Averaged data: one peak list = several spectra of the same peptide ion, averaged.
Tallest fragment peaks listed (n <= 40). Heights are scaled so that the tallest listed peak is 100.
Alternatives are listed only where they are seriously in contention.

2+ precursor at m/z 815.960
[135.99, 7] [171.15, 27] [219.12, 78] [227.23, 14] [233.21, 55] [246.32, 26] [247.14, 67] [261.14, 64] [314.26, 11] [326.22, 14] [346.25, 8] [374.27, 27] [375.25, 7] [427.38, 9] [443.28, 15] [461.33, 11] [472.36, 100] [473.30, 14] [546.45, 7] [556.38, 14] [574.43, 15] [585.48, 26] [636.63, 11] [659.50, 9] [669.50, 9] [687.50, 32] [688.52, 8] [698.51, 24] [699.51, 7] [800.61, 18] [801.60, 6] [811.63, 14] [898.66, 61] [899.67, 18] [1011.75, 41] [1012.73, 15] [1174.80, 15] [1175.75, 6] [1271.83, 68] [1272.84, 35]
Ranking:
  DMIPYISLLLPEVK	99%
Formula: C77H127N15O21S | Calculated monoisotopic mass: 1629.9052 Da | Matched intensity: 63% | Backbone bonds with an ion: 10 of 13 | Residues whose order the peaks leave open: D1-M2, P11-E12, V13-K14
Fragment ions: 135.99 imm. Y; 219.12 a2; 246.32 y2; 247.14 b2; 472.36 y4; 473.30 y4 isotope; 585.48 y5; 636.63 y11++; 698.51 y6; 699.51 y6 isotope; 811.63 y7; 898.66 y8; 899.67 y8 isotope; 1011.75 y9; 1012.73 y9 isotope; 1174.80 y10; 1175.75 y10 isotope; 1271.83 y11; 1272.84 y11 isotope

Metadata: The sample was obtained from Zea mays. Fragmentation technique: HCD. Fragment m/z values are accurate only to about 0.5.